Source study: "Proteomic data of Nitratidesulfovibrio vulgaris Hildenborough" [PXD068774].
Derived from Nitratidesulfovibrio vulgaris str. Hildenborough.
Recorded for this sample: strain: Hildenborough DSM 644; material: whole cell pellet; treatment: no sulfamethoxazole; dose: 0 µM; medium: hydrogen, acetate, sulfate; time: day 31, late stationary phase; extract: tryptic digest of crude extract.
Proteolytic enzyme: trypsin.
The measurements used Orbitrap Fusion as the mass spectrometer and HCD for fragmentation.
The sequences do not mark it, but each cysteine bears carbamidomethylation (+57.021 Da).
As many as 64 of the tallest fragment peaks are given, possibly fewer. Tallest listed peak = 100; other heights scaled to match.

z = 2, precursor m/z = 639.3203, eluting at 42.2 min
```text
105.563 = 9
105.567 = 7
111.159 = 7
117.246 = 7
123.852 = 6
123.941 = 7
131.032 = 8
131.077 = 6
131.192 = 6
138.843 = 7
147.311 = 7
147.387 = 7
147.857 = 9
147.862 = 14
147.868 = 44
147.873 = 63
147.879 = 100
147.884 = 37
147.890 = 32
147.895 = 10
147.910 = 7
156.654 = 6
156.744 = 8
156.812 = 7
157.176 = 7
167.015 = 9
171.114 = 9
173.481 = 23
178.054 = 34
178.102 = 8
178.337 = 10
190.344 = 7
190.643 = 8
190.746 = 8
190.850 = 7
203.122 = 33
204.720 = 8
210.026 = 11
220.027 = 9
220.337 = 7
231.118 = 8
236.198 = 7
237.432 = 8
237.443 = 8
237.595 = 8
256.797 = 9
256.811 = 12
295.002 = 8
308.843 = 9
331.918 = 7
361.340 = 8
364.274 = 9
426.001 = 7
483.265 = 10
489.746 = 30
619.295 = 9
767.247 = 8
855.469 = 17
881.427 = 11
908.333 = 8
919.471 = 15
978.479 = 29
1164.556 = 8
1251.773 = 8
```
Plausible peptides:
#1 LGEPYVDEVEK | 0.90
Modifications: none; Formula: C57H88N12O21; Calculated mass: 1276.6187 Da; Share of listed intensity explained: 11%; Bonds covered: 5 of 10; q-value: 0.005; Protein match: Iron-sulfur cluster-binding protein (DVU_1782, Q72B56); Position in protein: 172-182
Marked peaks:
171.114: b2
489.746: y8++
619.295: y5
881.427: y7
978.479: y8
1164.556: y10